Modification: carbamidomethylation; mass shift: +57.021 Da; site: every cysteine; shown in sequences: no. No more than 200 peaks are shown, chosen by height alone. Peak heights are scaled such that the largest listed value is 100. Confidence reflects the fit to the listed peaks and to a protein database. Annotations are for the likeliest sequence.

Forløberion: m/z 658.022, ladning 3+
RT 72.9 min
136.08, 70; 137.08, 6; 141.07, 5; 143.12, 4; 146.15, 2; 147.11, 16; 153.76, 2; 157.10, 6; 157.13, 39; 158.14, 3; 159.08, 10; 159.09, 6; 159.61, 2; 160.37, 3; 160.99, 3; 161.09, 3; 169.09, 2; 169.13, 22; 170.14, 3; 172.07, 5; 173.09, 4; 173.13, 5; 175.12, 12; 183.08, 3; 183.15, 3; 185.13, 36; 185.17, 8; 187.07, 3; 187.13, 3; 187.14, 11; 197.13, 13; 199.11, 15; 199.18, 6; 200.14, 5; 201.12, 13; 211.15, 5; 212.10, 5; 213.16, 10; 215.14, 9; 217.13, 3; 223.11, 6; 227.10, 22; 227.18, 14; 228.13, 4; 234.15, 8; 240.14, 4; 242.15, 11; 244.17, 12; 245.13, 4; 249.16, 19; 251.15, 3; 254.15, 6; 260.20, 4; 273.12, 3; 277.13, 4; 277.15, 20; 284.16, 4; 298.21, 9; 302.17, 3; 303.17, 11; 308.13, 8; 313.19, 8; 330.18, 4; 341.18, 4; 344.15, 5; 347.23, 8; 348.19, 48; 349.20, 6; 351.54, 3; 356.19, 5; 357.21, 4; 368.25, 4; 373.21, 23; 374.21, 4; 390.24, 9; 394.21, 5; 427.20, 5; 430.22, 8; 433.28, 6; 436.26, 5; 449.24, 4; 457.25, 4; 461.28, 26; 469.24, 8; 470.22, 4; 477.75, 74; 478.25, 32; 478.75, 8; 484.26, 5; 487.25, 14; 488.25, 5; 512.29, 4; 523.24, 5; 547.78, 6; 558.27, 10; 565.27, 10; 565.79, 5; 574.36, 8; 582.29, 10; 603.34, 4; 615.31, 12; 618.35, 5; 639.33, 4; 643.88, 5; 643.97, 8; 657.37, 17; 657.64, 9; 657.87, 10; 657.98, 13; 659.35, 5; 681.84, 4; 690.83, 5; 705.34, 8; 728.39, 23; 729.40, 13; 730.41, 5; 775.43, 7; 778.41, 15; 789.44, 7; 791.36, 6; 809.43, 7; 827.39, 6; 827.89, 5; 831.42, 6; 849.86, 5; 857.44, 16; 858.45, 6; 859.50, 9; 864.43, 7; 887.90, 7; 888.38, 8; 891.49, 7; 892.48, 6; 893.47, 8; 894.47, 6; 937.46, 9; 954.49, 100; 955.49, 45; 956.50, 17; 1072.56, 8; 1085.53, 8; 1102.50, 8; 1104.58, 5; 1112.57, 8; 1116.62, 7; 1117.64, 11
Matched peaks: 147.11 [y(1) +K], 373.21 [y(3) +PE], 487.25 [y(4) +N], 615.31 [y(5) +Q], 728.39 [y(6) +L], 857.44 [y(7) +E], 954.49 [y(8) +P], 477.75 [y(8)(2+)], 1112.57 [y(10) +GT], 185.13 [b(2) +AL], 348.19 [b(3) +Y], 461.28 [b(4) +L], 574.36 [b(5) +I], 469.24 [y(4)-H2O], 470.22 [y(4)-NH3], 937.46 [y(8)-NH3], 547.78 [y(10)-H2O(2+)], 330.18 [b(3)-H2O], 157.13 [a(2)], 433.28 [a(4)], 141.07 [internal-GT-H2O], 159.08 [internal-GT], 172.07 [internal-NG], 173.09 [internal-AT], 199.11 [internal-TP], 199.18 [internal-LI-CO], 212.10 [internal-NP], 227.10 [internal-PE], 227.18 [internal-LI], 242.15 [internal-LQ], 249.16 [internal-LY-CO], 273.12 [internal-TNG], 277.15 [internal-LY], 298.21 [internal-LIA], 344.15 [internal-ATNG], 356.19 [internal-LQN], 390.24 [internal-LYL], 582.29 [internal-PELQN], 136.08 [immonium Y], 137.08 [immonium Y 13C], 158.14 [a(2) 13C], 349.20 [b(3) 13C], 374.21 [y(3) 13C], 478.25 [y(8)(2+) 13C], 478.75 [y(8)(2+) 13C2], 729.40 [y(6) 13C], 858.45 [y(7) 13C], 955.49 [y(8) 13C], 956.50 [y(8) 13C2]
Candidates:
1. ALYLIATNGTPELQNPEK: 0.99
Calculated mass: 1971.0313 Da
Bond coverage: 12 of 17
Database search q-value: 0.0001

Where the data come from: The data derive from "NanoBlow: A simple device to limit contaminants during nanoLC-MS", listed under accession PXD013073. Source species: Mus musculus. Recorded for this sample: material: brain tryptic digest; dose: 100 ng peptide injected. The proteins underwent trypsin digestion. The measurements used Q Exactive as the mass spectrometer and HCD for fragmentation.